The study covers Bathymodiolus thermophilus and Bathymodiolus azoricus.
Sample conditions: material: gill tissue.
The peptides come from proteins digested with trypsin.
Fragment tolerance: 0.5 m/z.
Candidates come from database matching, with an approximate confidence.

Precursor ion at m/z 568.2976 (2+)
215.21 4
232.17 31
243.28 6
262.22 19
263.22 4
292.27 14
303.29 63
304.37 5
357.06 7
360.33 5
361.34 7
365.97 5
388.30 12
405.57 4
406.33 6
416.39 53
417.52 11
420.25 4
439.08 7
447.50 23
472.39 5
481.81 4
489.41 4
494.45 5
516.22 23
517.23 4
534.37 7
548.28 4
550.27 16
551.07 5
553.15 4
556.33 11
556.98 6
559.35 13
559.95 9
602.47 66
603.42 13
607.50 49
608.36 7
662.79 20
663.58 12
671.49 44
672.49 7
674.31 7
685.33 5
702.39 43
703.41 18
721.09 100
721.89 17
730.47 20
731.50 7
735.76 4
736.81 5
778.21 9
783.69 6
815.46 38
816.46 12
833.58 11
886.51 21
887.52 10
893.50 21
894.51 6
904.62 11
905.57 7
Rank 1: ELYQWLAGR - 99%
Mods: none | Monoisotopic mass: 1134.5822 Da | Error: -1.4 ppm | Explained intensity: 49% | Measured neutral mass: 1134.581 Da | Order not fixed by the main ion series: E1-L2, G8-R9
Annotated peaks: 232.17 (y2), 243.28 (b2), 303.29 (y3), 365.97 (y6++), 388.30 (b3-H2O), 406.33 (b3), 416.39 (y4), 417.52 (y4 isotope), 447.50 (y7++), 534.37 (b4), 559.35 (precursor-H2O++), 602.47 (y5), 603.42 (y5 isotope), 702.39 (b5-H2O), 730.47 (y6), 731.50 (y6 isotope), 815.46 (b6-H2O), 833.58 (b6), 886.51 (b7-H2O), 893.50 (y7), 894.51 (y7 isotope), 904.62 (b7), 905.57 (b7 isotope)